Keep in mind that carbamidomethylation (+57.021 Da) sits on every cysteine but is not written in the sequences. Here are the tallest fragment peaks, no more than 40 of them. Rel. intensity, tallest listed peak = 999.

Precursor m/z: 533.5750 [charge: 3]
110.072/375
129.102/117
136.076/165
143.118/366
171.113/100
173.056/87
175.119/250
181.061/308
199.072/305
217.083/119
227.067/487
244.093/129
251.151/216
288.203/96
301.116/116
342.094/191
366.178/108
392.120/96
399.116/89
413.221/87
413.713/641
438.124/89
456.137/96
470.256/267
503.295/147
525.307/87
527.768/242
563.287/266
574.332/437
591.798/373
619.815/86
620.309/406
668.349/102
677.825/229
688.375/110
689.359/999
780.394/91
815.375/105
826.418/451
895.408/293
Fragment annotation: 175.12: y1, 288.20: y2, 503.30: y4, 574.33: y5, 689.36: y6, 826.42: y7, 413.71: y7^2, 470.26: y8^2, 527.77: y9^2, 563.29: y10^2, 591.80: y11^2, 620.31: y12^2, 677.83: y13^2, 227.07: b2-H2O, 342.09: b3-H2O, 399.12: b4-H2O, 456.14: b5-H2O, 217.08: a2, 173.06: DG internal, 244.09: GAD internal, 251.15: LH internal, 301.12: DGGA internal, 366.18: DLH internal, 110.07: Imm-H
Best hit: EDDGGADLHN(deam)ATNLR
Match probability: 99%
Mods: deamidation on N10
Elemental formula: C63H99N21O28
Error: +4.0 ppm
Matched intensity: 73%
Cleavages seen: 12 of 14
Taxon: Homo sapiens
Precursor neutral mass: 1597.703 Da

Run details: In terms of species, the sample is from Homo sapiens. The proteins had been digested by trypsin. The data were collected using HCD fragmentation.